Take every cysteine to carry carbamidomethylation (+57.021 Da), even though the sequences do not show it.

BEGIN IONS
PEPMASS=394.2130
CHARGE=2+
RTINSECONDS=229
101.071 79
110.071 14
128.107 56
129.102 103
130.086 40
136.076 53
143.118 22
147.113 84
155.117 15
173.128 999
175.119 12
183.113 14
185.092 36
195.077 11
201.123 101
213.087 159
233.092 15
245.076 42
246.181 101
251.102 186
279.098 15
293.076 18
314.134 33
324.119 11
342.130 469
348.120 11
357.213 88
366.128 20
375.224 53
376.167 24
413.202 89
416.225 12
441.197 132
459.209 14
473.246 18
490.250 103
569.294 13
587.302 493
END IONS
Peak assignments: a2 = 173.128 | y5 = 587.302 | int. DPE = 342.130 | int. DP = 213.087 | int. DPEV = 441.197 | y1-H2O = 129.102 | y2 = 246.181 | b2 = 201.123 | b4 = 413.202 | y3-H2O = 357.213 | y1 = 147.113 | y3 = 375.224 | y1-NH3 = 130.086 | int. DP-CO = 185.092 | int. TDP = 314.134 | b2-H2O = 183.113 | y5-H2O = 569.294 | int. DPE-H2O = 324.119
Proposed peptide: VTDPEVK, probability 70%; alternatively VTPDEVK, probability 15%
The peaks leave doubt about the order of one residue pair.

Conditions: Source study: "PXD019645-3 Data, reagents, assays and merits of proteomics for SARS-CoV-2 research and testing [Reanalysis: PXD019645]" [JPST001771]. Experimental condition: material: cells. Protease: trypsin. Data were collected on Orbitrap Fusion Lumos.